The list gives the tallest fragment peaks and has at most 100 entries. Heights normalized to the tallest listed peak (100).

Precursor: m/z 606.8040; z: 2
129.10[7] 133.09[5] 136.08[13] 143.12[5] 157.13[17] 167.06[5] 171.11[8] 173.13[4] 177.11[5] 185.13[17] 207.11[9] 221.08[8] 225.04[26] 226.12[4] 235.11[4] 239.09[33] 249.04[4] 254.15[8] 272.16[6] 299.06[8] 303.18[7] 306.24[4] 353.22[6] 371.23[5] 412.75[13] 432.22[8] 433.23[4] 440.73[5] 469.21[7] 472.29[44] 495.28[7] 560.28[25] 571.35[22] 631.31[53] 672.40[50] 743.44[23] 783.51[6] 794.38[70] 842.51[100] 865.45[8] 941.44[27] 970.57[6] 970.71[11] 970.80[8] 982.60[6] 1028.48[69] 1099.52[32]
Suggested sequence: IASFYAQEAGR
Estimated confidence: 0.99
Modified residues: none
Calculated monoisotopic mass: 1211.5935 Da
Precursor mass error: -0.0 ppm
Taxon: Spironucleus salmonicida
Neutral mass: 1211.593 Da
Stretches of unproven order: A9-R11
Marked peaks: y3 303.18 | y4 432.22 | y5 560.28 | y6 631.31 | y7 794.38 | y8 941.44 | y9 1028.48 | y10 1099.52 | b2 185.13 | b3 272.16 | b3-H2O 254.15 | a2 157.13 | internal-SF-CO 207.11 | internal-SF 235.11 | internal-ASFY 469.21 | Y immonium 136.08

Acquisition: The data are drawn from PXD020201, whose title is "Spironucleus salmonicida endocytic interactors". The sample material stems from Spironucleus salmonicida. Sample details: extract: native anti-HA co-immunoprecipitation eluate. Protease for the digest: trypsin. Instrument = Orbitrap Fusion Lumos.